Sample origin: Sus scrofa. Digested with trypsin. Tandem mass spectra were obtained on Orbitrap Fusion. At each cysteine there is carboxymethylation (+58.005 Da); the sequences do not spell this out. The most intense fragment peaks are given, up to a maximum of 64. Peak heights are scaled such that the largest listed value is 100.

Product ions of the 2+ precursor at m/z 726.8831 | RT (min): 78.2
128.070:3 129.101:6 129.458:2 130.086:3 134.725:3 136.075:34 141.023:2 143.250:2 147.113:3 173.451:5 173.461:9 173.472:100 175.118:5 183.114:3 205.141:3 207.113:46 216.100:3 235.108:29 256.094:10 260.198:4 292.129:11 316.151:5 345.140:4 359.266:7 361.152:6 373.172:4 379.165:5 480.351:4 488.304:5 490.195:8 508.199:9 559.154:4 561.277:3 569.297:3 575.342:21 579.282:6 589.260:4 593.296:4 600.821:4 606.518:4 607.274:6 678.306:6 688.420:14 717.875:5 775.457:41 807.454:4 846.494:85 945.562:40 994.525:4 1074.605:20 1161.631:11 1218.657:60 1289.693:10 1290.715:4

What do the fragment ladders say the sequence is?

The neutral mass of the precursor (m/z 726.8831, 2+) is 1451.752 Da.

The y series is read from the C-terminus and starts from water plus a proton (19.018):
y1 147.113: +128.095 = K
y2 260.198: +113.085 = L/I
y3 359.266: +99.068 = V
y4 488.304: +129.038 = E
y5 575.342: +87.038 = S
y6 688.420: +113.078 = L/I
y7 775.457: +87.037 = S
y8 846.494: +71.037 = A
y9 945.562: +99.068 = V
y10 1074.605: +129.043 = E
y11 1161.631: +87.026 = S
y12 1218.657: +57.026 = G
y13 1289.693: +71.036 = A
Step from the final y ion to the whole peptide (MH+): 163.07 = Y

Starting from a proton (1.007), the b series reads from the N-terminus:
b2 235.108: +234.101 = maybe A + Y, or F + S, or H + P; order not shown
b3 292.129: +57.021 = G
b4 379.165: +87.036 = S
b5 508.199: +129.034 = E
b6 607.274: +99.075 = V
b7 678.306: +71.032 = A

The match is the peptide YAGSEVASISEVLK. Its calculated mass is 1451.751 Da. Telling L from I takes more than these masses.

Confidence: 0.99
Interpreted peaks:
129.101  y_1-18
130.086  y_1-17
136.075  imm(Y)
147.113  y_1
207.113  a_2
216.100  internal-AGS
235.108  b_2
260.198  y_2
292.129  b_3
316.151  internal-SEV
345.140  internal-AGSE
359.266  y_3
361.152  b_4-18
373.172  internal-GSEV
379.165  b_4
488.304  y_4
490.195  b_5-18
508.199  b_5
575.342  y_5
589.260  b_6-18
600.821  y_12-18^2+
607.274  b_6
678.306  b_7
688.420  y_6
717.875  prec-18^2+
775.457  y_7
846.494  y_8
945.562  y_9
1074.605  y_10
1161.631  y_11
1218.657  y_12
1289.693  y_13